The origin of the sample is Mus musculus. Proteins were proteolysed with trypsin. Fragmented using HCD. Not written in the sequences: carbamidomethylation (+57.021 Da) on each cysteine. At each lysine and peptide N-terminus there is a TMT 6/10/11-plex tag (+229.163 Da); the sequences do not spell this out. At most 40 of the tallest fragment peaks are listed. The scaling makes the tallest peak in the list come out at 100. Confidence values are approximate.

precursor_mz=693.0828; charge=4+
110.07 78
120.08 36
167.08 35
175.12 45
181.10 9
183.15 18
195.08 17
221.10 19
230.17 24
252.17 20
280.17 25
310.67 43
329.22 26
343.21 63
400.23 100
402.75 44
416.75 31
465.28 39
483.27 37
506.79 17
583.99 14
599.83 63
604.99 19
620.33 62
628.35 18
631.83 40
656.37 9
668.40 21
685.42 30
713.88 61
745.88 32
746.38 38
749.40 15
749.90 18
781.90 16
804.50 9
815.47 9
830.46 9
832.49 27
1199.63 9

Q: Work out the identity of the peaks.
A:
* 175.12 = y1
* 400.23 = y3
* 685.42 = b4
* 343.21 = b4++
* 832.49 = b5
* 416.75 = b5++
* 465.28 = b6++
* 631.83 = b9++
* 745.88 = b11++
* 483.27 = y4-H3PO4
* 620.33 = y5-H3PO4
* 310.67 = y5-H3PO4++
* 830.46 = y7-H3PO4
* 668.40 = b4-NH3
* 815.47 = b5-NH3
* 804.50 = a5
* 110.07 = imm H
* 120.08 = imm F
* 230.17 = intact tag
* 746.38 = b11++ iso1

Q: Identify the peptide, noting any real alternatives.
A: RGIEFPM[Oxidation]ADLDALS[Phospho]PIHT[Phospho]PQR
Confidence: 99%

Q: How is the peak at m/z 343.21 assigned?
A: It is b4++ at m/z 343.21: the first 4 residues (RGIE), charge 2+.

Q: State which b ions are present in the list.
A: b4, b5, b6, b9 and b11.